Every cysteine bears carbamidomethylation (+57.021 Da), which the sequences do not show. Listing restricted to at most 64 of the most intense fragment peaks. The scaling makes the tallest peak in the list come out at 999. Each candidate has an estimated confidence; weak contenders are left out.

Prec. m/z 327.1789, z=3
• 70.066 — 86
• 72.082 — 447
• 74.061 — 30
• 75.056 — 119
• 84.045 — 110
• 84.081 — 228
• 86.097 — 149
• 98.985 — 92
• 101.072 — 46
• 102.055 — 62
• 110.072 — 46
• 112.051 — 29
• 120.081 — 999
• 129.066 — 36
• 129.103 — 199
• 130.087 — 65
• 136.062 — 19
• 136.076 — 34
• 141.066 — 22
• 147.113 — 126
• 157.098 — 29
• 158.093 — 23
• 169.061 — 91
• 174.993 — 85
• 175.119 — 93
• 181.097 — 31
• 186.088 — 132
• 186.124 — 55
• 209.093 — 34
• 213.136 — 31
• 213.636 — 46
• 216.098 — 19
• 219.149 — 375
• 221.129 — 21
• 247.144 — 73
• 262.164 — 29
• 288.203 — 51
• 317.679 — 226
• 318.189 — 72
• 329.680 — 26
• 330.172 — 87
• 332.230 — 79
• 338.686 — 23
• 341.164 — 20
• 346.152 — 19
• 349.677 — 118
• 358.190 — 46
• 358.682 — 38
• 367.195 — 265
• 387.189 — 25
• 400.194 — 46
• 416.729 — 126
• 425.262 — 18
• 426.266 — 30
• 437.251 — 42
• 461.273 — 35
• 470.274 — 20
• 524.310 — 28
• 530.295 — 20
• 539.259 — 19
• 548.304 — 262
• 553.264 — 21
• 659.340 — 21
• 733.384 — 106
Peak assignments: 147.11 y1 | 74.06 y1^2 | 332.23 y3 | 461.27 y4 | 548.30 y5 | 338.69 y6^2 | 733.38 y7 | 367.20 y7^2 | 416.73 y8^2 | 247.14 b2 | 129.10 y1-H2O | 130.09 y1-NH3 | 530.30 y5-H2O | 659.34 y6-NH3 | 329.68 y6-H2O^2 | 330.17 y6-NH3^2 | 358.19 y7-H2O^2 | 358.68 y7-NH3^2 | 219.15 a2 | 157.10 internal VG | 158.09 internal GQ-CO | 186.09 internal GQ | 186.12 internal GK | 216.10 internal QS | 72.08 immonium V | 84.05 immonium E-H2O | 84.08 immonium K-NH3 | 101.07 immonium Q | 102.06 immonium E | 120.08 immonium F
Possible peptides:
1) FVGQSEGKK (99%)
Mods: none | Monoisotopic mass: 978.5134 Da | Mass error: +1.5 ppm | Explained intensity: 69% | Cleavages seen: 7 of 8 | From protein: SAFB-like transcription modulator (SLTM, Q9NWH9) | Residues: 796-804 | Species: Homo sapiens | Precursor neutral mass: 978.515 Da

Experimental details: Sample: Homo sapiens. Sample details: material: glioblastoma cell line cells. The experiment used HCD for fragmentation.